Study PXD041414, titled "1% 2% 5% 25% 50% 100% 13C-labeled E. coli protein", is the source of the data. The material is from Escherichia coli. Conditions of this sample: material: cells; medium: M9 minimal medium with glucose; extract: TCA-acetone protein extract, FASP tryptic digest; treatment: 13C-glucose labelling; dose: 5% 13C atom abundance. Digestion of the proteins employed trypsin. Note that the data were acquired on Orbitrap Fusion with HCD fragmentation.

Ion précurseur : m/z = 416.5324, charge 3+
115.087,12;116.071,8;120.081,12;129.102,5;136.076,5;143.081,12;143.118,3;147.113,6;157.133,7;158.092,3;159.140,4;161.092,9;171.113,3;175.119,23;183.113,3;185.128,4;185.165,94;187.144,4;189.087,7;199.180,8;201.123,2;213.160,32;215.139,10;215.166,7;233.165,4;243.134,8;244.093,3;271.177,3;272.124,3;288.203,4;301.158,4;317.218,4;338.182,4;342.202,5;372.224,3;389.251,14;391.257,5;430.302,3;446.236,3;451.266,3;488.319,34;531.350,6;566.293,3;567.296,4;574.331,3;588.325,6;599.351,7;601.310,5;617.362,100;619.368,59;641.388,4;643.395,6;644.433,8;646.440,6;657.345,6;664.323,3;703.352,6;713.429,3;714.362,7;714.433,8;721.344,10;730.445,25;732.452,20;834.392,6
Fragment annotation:
175.119,y1
338.182,y2
451.266,y3
588.325,y4
703.352,y5
834.392,y6
143.081,b2
158.092,y1-17
115.087,a2
136.076,immonium Y
Best match: AAGDVMDHIYR, 90%
Modifications: none | Precursor error: -0.9 ppm | Species: Escherichia coli | Observed mass: 1246.575 Da | Peptide ends: one end was not made by the enzyme | Order taken from the database: G3-V5